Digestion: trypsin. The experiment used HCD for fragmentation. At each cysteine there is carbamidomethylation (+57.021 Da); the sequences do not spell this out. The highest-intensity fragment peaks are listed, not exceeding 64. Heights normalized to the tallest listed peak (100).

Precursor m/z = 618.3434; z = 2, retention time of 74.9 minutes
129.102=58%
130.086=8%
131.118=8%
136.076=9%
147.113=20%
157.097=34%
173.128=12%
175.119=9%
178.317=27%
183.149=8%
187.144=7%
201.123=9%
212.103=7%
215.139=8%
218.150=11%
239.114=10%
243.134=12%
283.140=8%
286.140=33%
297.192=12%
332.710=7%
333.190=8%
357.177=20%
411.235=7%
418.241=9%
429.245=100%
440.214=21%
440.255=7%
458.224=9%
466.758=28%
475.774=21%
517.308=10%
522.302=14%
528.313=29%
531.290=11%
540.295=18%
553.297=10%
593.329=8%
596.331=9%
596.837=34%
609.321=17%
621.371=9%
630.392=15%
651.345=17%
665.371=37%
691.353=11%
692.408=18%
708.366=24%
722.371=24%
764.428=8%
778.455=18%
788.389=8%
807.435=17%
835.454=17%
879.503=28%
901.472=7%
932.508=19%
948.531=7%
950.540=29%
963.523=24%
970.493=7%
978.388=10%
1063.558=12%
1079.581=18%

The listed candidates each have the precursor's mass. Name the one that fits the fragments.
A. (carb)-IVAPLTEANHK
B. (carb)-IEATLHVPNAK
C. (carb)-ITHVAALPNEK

(carb)-IEATLHVPNAK, choice B.

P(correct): 90%
Labelled peaks: y1 at 147.113, y2 at 218.150, y4 at 429.245, y5 at 528.313, y6 at 665.371, y6^2+ at 333.190, y7 at 778.455, y8 at 879.503, y8^2+ at 440.255, y9 at 950.540, y9^2+ at 475.774, y10 at 1079.581, y10^2+ at 540.295, b1 at 157.097, b2 at 286.140, b3 at 357.177, b4 at 458.224, b6 at 708.366, b7 at 807.435, y1-NH3 at 130.086, y2-NH3 at 201.123, y4-H2O at 411.235, y10-H2O^2+ at 531.290, b4-H2O at 440.214, b5-H2O at 553.297, a1 at 129.102, int(TL-CO) at 187.144, int(PN) at 212.103, int(TL) at 215.139, int(PNA) at 283.140